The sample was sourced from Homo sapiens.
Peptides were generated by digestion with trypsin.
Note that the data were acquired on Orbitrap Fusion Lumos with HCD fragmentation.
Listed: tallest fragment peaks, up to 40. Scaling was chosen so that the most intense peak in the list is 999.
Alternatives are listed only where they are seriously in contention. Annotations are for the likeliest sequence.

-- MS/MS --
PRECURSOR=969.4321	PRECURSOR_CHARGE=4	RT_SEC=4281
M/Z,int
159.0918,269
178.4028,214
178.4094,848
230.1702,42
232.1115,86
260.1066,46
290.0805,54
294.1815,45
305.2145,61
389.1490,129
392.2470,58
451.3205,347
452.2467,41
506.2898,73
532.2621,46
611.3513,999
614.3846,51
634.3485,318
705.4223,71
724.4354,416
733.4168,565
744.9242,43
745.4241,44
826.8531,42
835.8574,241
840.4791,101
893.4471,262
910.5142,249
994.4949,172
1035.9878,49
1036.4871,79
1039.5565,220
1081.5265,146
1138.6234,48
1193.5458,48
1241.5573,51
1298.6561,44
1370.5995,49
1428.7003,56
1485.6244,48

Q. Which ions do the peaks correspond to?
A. W immonium 159.09 | int(VC(+57.02)-CO) 232.11 | int(VC(+57.02)) 260.11 | int(C(+57.02)E) 290.08 | tag ion 305.21 | int(C(+57.02)VE) 389.15 | b(1) 392.25 | y(1) 451.32 | b(2) 506.29 | y(2) 611.35 | b(3) 634.35 | a(4) 705.42 | y(3) 724.44 | b(4) 733.42 | b(5) 893.45 | y(4) 910.51 | b(6) 994.49 | y(5) 1039.56 | b(7) 1081.53 | y(6) 1138.62 | b(8) 1241.56 | y(7) 1298.66 | b(9) 1370.60 | b(10) 1485.62

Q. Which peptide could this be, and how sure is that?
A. (+304.21)-SNQVC(+57.02)TSC(+57.02)EDNAEANGFC(+57.02)VEC(+57.02)VEWLC(+57.02)K(+304.21)
Conf.: confident, 99%